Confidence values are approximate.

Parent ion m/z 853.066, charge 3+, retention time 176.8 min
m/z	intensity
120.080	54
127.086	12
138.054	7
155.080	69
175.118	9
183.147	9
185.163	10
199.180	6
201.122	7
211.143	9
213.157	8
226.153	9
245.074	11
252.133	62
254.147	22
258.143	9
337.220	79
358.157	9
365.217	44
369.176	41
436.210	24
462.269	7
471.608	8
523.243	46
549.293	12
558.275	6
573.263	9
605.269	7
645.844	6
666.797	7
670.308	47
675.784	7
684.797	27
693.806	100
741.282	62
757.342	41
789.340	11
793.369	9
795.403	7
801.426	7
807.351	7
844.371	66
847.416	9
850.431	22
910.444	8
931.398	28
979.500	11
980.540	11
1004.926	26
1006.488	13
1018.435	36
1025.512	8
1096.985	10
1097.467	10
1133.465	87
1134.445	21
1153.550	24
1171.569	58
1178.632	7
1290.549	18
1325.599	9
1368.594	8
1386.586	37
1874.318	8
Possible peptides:
  GPPIPSPGFSSFPGVDSSSSFSSSSR | almost certain
Modifications: none | Chemical formula: C112H165N29O40 | Explained intensity: 77% | Cleavages seen: 16 of 25 | Protein match: Olfactomedin-4 (OLFM4, Q6UX06) | Species: Homo sapiens | Residues whose order the peaks leave open: G1-P2, P7-F9, S10-F12, P13-V15
Peaks accounted for: imm(F) at 120.080, a2 at 127.086, b2 at 155.080, y1 at 175.118, internal PI-CO at 183.147, internal PI at 211.143, b3 at 252.133, internal PGV at 254.147, a4 at 337.220, b4 at 365.217, internal PGVD at 369.176, y4 at 436.210, b5 at 462.269, y5 at 523.243, b6 at 549.293, internal PSPGFS at 573.263, y6 at 670.308, y14-H2O(2+) at 684.797, y14(2+) at 693.806, y7 at 757.342, y8 at 844.371, b9 at 850.431, y9 at 931.398, y20(2+) at 1004.926, b11-H2O at 1006.488, y10 at 1018.435, y22(2+) at 1096.985, y11 at 1133.465, b12-H2O at 1153.550, b12 at 1171.569, y14-H2O at 1368.594, y14 at 1386.586

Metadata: The sample was prepared from Homo sapiens. Fragmentation type: HCD.